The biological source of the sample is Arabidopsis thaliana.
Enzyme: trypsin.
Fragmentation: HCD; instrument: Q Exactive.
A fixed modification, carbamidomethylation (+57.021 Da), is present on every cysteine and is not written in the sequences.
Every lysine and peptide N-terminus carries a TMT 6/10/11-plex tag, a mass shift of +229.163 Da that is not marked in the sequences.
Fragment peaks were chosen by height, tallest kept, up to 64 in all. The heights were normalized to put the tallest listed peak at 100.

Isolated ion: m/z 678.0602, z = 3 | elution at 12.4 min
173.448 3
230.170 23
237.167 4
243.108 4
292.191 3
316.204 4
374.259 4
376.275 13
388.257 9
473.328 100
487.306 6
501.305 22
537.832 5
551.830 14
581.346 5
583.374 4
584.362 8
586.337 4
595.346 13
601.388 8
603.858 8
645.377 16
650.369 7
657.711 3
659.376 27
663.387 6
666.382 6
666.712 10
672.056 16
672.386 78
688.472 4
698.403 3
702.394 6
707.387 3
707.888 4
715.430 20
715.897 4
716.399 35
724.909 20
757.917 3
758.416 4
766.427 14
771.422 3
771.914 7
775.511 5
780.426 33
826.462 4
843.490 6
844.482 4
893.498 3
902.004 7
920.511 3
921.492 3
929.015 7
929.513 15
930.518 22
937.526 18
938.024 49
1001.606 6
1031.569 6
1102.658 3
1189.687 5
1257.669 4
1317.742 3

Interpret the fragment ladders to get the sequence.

From precursor m/z 678.0602 and charge 3+, the neutral mass comes to 2031.159 Da.

y ions in order from the C-terminus, measured from water plus a proton (19.018):
y1 376.275: +357.257 = K(+229.16)
y2 473.328: +97.053 = P
y3 601.388: +128.060 = Q
y4 715.430: +114.042 = N
y5 843.490: +128.060 = Q
y6 930.518: +87.028 = S
y7 1031.569: +101.051 = T
y9 1257.669: +226.100 = a gap that fits E + P (order open)
What is left from the last y ion to MH+: 774.50 = residues not identified by this step

b series | from N-terminus | start H+ (1.007):
b2 688.472: +687.465 = a gap that fits K(+229.16) + T, after taking off the terminal +229.16 (order open)
b3 775.511: +87.039 = S
b5 1001.606: +226.095 = a gap that fits E + P (order open)
b6 1102.658: +101.052 = T
b7 1189.687: +87.029 = S
b8 1317.742: +128.055 = Q

Result: [gap 687.465]S[gap 226.095]TSQNQPK, incomplete where a mass is shown.

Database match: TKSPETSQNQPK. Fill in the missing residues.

[TMT6plex]-TK[TMT6plex] weighs 687.469, for the gap of 687.465.
PE weighs 226.095, for the gap of 226.095.
The peptide's calculated mass is 2031.157 Da.

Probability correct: 0.99
Peak assignments:
473.328,y2
672.386,precursor-NH3+++
716.399,b9++
780.426,b10++
659.376,b8++
230.170,intact tag
501.305,b5++
930.518,y6
715.430,y4
672.056,precursor-H2O+++
551.830,b6++
376.275,y1
595.346,b7++
388.257,b3++
584.362,y3-NH3
601.388,y3
771.914,b10-NH3++
650.369,b8-H2O++
1001.606,b5
1031.569,y7
843.490,y5
775.511,b3
1189.687,b7
586.337,b7-H2O++
707.888,b9-NH3++
583.374,y3-H2O
826.462,y5-NH3
243.108,internal QN
688.472,b2
1257.669,y9
237.167,y2++
698.403,y4-NH3
771.422,b10-H2O++
1102.658,b6
1317.742,b8
707.387,b9-H2O++